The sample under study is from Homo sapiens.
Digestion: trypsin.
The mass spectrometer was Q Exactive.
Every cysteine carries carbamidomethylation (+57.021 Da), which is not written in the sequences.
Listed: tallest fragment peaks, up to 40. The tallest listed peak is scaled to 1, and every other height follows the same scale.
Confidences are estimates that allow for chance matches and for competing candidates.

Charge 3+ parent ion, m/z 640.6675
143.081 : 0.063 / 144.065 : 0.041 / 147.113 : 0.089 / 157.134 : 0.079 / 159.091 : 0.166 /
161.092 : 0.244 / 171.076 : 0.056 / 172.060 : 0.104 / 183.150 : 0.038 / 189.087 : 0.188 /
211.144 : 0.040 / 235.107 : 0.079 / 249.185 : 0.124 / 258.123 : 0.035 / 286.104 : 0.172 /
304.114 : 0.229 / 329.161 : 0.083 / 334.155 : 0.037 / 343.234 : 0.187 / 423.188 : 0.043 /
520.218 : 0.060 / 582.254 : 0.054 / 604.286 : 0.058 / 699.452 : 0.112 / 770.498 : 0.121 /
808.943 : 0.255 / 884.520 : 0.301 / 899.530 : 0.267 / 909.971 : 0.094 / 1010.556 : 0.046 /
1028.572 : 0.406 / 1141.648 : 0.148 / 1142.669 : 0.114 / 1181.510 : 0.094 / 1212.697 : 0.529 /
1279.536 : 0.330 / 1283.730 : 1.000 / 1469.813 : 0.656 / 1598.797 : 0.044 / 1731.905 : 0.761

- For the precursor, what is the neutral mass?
  1918.981 Da, the result of (m/z minus 1.00728) times 3.

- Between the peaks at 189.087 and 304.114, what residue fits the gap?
  That is a gap of 115.027, so it matches aspartate (D) (residue mass 115.027).

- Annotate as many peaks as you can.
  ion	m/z
int. AA	143.08
y1	147.11
immonium W	159.09
a2	161.09
b2-H2O	171.08
int. LP-CO	183.15
b2	189.09
int. LP	211.14
int. WA	258.12
b3-H2O	286.10
b3	304.11
int. WAA	329.16
int. FW	334.16
y3	343.23
int. DFWA	520.22
y6	699.45
y14^2+	808.94
y8	899.53
y16^2+	909.97
y9-H2O	1010.56
y9	1028.57
y10	1141.65
y11	1212.70
y12	1283.73
y13	1469.81
y15	1731.91

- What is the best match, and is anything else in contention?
  TSDFWAALEEASRLPVK - very high

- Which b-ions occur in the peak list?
  b2 and b3.

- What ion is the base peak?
  m/z 1283.730 is labelled y12, which refers to the last 12 residues (AALEEASRLPVK), charge 1+.

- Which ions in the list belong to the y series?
  y1, y3, y6, y8, y9, y10, y11, y12, y13, y14, y15 and y16.